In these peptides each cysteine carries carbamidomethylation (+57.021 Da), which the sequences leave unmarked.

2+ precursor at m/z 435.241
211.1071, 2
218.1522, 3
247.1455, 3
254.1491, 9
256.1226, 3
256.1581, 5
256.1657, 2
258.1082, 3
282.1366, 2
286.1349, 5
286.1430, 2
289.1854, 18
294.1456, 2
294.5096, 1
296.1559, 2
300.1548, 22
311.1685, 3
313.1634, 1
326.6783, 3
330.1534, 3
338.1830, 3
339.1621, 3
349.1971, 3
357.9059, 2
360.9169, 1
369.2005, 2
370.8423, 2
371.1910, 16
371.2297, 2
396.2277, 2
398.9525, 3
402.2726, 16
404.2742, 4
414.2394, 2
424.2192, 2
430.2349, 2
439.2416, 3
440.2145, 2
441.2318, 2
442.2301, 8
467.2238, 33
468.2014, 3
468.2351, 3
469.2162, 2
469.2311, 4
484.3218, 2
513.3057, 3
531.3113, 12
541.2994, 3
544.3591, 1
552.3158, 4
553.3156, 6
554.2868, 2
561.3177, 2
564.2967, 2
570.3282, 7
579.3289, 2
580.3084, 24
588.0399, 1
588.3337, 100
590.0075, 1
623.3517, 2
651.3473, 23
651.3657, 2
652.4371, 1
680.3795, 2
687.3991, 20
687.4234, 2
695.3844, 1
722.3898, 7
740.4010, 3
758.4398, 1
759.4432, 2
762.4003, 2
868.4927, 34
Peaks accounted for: 218.15 y2+, 254.15 a3+, 256.17 internal IAA, 289.19 y3+, 300.15 internal GEI, 311.17 a4+, 339.16 b4+, 371.19 internal GEIA, 402.27 y4+, 440.21 a5+, 468.20 b5+, 513.31 y5-H2O+, 531.31 y5+, 570.33 y6-H2O+, 588.33 y6+, 687.40 y7+, 758.44 y8+
Likeliest peptide: [-17.0265]-QAVGEIAAK
Conf.: 99%
Lower-ranked matches: none in contention
PTMs: cyclisation to pyroglutamate on the N-terminus
Intensity explained: 48%
Bond coverage: 7 of 8
Protein: Large ribosomal subunit protein uL6 (rplF, B8H4E9)
Position in protein: 139-147
Order taken from the database: A8-K9

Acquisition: Sample organism: Caulobacter vibrioides NA1000. Conditions of this sample: strain: NA1000; medium: PYE. Protease for the digest: trypsin. MS/MS acquired on timsTOF Pro.